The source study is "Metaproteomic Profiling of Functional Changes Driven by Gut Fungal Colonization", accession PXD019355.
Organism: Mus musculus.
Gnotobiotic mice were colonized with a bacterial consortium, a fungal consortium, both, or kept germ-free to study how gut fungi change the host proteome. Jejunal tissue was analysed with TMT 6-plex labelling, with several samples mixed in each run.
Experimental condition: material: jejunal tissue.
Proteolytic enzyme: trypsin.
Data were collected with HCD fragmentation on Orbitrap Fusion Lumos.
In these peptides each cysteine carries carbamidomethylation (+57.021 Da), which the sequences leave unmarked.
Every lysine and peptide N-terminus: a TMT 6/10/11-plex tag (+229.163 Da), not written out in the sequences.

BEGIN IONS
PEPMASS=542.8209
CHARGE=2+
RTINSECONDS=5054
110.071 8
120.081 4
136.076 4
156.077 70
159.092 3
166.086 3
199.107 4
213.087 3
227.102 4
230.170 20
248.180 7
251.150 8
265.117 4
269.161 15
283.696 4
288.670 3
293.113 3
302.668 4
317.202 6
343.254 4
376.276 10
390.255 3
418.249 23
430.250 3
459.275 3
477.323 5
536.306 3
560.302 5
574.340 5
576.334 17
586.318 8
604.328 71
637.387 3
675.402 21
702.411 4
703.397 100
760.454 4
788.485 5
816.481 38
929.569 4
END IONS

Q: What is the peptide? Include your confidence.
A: STWVILH, probability 99%

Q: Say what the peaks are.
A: 156.077: y(1); 269.161: y(2); 317.202: b(1); 418.249: b(2); 604.328: b(3); 703.397: b(4); 816.481: b(5); 929.569: b(6); 251.150: y(2)-H2O; 586.318: b(3)-H2O; 390.255: a(2); 576.334: a(3); 675.402: a(4); 788.485: a(5); 110.071: imm. H; 159.092: imm. W; 230.170: cleaved tag

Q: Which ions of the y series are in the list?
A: y1 and y2.

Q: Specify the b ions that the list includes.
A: b1, b2, b3, b4, b5 and b6.

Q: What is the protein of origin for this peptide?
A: Cytochrome b5 (Cyb5a, P56395), residues 25 to 31.